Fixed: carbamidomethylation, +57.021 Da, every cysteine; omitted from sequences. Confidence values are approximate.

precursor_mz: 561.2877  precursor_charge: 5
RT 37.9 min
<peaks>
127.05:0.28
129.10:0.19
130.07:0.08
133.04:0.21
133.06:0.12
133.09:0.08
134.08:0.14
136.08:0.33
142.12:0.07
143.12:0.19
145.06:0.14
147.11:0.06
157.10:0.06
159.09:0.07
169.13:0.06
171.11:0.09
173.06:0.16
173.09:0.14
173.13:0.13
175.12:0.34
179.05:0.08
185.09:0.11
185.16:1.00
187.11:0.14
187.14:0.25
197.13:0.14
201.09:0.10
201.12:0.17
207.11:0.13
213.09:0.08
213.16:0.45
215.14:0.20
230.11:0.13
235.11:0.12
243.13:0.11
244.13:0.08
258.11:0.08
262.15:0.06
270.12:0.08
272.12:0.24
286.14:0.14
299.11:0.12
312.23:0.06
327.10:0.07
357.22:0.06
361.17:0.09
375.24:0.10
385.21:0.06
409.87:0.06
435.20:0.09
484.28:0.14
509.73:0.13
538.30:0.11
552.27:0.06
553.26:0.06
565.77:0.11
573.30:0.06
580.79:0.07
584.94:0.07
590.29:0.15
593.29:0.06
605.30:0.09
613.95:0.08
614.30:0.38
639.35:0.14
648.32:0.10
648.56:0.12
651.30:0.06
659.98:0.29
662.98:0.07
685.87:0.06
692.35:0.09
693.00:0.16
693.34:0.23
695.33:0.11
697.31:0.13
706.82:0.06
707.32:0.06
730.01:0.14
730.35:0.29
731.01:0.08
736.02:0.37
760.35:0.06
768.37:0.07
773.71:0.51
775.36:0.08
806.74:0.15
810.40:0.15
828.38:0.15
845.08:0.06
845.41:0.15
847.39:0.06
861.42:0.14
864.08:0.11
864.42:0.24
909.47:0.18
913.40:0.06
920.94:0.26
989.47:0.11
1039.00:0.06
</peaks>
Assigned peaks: 175.12 = y1; 185.16 = a2; 213.16 = b2; 262.15 = y2; 272.12 = int(GDV); 286.14 = int(LGD); 375.24 = y3; 385.21 = b4; 484.28 = b5; 614.30 = y15³⁺; 659.98 = y16³⁺; 693.00 = y17³⁺; 693.34 = y17³⁺+i; 695.33 = y11²⁺; 736.02 = y18³⁺; 773.71 = y19³⁺; 806.74 = y20³⁺; 828.38 = y13²⁺; 845.08 = y21³⁺; 845.41 = y21³⁺+i; 861.42 = y7; 864.08 = y22³⁺; 864.42 = y22³⁺+i; 920.94 = y15²⁺; 989.47 = y16²⁺; 1039.00 = y17²⁺
Peptide call: VLGDVIEVHGKHEERQDEH(ox)GFISR (prob. 55%)
Neutral mass: 2801.402 Da

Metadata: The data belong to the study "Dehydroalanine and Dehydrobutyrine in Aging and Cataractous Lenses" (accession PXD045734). The sample was prepared from Homo sapiens. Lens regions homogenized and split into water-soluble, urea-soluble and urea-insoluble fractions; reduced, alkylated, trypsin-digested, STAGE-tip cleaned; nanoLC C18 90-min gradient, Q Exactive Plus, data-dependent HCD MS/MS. Recorded for this sample: material: lens fiber cells; extract: urea-insoluble fraction; lens region: outer nucleus. Proteolysis: trypsin. The method of fragmentation was HCD.